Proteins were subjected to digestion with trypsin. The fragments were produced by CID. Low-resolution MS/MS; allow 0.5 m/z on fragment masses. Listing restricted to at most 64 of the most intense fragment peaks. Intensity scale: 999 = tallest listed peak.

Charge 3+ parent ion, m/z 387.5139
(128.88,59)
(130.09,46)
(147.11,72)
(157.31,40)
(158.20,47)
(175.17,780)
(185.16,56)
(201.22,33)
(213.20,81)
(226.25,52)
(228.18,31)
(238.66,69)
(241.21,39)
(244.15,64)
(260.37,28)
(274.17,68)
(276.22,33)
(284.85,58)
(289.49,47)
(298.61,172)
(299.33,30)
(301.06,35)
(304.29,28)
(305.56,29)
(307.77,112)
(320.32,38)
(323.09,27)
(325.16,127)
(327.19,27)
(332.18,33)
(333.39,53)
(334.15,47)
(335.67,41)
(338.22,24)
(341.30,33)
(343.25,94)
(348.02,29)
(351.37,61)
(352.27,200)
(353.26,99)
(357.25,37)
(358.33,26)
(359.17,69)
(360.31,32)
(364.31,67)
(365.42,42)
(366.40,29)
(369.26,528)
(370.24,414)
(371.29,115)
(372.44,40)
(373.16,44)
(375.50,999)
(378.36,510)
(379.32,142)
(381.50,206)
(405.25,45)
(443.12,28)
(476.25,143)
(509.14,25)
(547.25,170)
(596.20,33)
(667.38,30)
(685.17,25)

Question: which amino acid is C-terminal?
That is lysine (K).

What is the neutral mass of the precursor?
It comes to 1159.520 Da, via (m/z − 1.00728) × 3.

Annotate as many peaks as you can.
* 147.11 = y1
* 276.22 = y2
* 298.61 = b5-H2O++
* 307.77 = b5++
* 343.25 = b6++
* 378.36 = b7++
* 381.50 = p-H2O+++
* 405.25 = y3
* 476.25 = y4
* 547.25 = y5

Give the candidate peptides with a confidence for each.
EHM(+15.99)LSAAEEK [95%]

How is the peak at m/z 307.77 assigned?
m/z 307.77 represents b5++, namely the first 5 residues (EHMLS), charge 2+.

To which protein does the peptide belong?
Oligopeptidase F (SAMN02745229_00304, A0A1M5QH76, Butyrivibrio fibrisolvens), residues 150 to 159.

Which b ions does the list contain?
b5, b6 and b7.